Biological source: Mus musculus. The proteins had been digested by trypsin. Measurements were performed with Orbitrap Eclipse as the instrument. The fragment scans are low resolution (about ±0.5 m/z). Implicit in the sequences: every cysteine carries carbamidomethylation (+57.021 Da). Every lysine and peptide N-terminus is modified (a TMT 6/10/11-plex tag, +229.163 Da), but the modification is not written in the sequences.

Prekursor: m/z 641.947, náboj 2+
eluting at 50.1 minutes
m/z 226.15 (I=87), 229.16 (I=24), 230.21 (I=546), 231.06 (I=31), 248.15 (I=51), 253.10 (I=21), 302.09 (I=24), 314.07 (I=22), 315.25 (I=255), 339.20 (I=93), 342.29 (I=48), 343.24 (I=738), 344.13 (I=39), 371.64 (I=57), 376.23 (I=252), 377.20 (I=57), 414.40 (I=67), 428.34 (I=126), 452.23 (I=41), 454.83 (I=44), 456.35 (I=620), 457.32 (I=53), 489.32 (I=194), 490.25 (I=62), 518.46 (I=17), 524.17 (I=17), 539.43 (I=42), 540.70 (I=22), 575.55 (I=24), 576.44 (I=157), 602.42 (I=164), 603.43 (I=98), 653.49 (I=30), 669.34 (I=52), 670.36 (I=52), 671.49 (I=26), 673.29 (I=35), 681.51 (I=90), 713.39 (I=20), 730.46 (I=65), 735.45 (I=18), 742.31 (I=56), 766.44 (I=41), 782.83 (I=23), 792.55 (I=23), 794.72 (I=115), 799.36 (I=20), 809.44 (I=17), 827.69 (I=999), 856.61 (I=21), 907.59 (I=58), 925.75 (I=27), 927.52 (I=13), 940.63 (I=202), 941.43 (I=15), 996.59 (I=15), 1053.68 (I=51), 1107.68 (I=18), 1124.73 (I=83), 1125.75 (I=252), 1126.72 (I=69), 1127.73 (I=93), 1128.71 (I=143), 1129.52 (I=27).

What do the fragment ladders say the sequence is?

The precursor, m/z 641.947 with charge state 2+, has neutral mass 1281.879 Da.

y ladder, read from the C-terminal end, beginning with water plus a proton (19.018):
y1 376.23: +357.21 = K(+229.16)
y2 489.32: +113.09 = L/I
y3 602.42: +113.10 = L/I
y4 730.46: +128.04 = Q
y5 827.69: +97.23 = P
y6 940.63: +112.94 = L/I
Step from the last y ion to MH+: 342.26 = L/I with the terminal +229.16

The b series is read from the N-terminus and starts from a proton (1.007):
b1 343.24: +342.23 = L/I with the terminal +229.16
b2 456.35: +113.11 = L/I
b4 681.51: +225.16 = a gap that fits P + Q (order open)
b5 794.72: +113.21 = L/I
b6 907.59: +112.87 = L/I
Gap from the last b ion to MH+ - H2O: 357.29 = K(+229.16)

This spectrum was matched to LLPQLLK, which has a computed mass of 1281.879 Da. The masses do not tell L from I, so that choice is not read from the ladders.

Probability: 95%
Peak annotations:
m/z 376.23: y1
m/z 489.32: y2
m/z 602.42: y3
m/z 730.46: y4
m/z 827.69: y5
m/z 414.40: y5++
m/z 940.63: y6
m/z 343.24: b1
m/z 456.35: b2
m/z 681.51: b4
m/z 794.72: b5
m/z 907.59: b6
m/z 315.25: a1
m/z 428.34: a2
m/z 653.49: a4
m/z 377.20: y1 isotope
m/z 457.32: b2 isotope
m/z 490.25: y2 isotope